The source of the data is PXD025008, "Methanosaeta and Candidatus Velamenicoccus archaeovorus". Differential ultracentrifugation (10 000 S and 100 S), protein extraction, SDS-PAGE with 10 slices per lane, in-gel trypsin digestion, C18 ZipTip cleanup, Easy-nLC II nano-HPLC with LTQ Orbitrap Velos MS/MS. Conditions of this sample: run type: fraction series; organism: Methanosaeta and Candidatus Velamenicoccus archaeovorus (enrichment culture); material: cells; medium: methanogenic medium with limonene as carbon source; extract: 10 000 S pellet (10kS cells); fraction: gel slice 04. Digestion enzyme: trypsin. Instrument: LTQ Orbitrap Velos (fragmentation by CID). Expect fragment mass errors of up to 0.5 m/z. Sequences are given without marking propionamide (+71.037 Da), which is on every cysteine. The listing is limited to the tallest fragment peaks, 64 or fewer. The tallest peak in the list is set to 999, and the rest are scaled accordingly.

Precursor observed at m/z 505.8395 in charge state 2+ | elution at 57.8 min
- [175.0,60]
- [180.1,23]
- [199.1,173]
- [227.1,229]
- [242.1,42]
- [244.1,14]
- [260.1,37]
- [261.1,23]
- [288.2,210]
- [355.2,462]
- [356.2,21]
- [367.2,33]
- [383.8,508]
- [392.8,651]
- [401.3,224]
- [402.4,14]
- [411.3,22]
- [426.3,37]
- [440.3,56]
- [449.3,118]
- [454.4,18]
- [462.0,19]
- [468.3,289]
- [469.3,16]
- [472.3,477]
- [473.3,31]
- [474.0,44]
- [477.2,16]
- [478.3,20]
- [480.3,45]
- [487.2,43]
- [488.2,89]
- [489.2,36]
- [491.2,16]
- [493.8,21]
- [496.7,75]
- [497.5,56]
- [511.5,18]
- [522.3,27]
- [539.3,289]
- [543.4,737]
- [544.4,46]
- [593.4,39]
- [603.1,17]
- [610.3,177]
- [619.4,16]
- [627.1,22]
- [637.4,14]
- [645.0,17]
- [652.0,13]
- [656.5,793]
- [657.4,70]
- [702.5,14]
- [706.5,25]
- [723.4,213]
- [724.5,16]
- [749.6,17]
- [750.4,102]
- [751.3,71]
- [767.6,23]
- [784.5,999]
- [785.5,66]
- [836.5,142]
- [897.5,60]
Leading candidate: ILQIAALIR
Certainty: 99%
Modifications: none | Elemental formula: C47H87N13O11 | Matched intensity: 81% | Precursor neutral mass: 1009.664 Da
Marked peaks:
175.0	y1
199.1	a2
227.1	b2
288.2	y2
355.2	b3
356.2	b3 isotope
392.8	y7^2+
401.3	y3
402.4	y3 isotope
440.3	a4
449.3	y8^2+
468.3	b4
469.3	b4 isotope
472.3	y4
473.3	y4 isotope
522.3	b5-NH3
539.3	b5
543.4	y5
544.4	y5 isotope
593.4	b6-NH3
610.3	b6
656.5	y6
657.4	y6 isotope
706.5	b7-NH3
723.4	b7
724.5	b7 isotope
784.5	y7
785.5	y7 isotope
836.5	b8
897.5	y8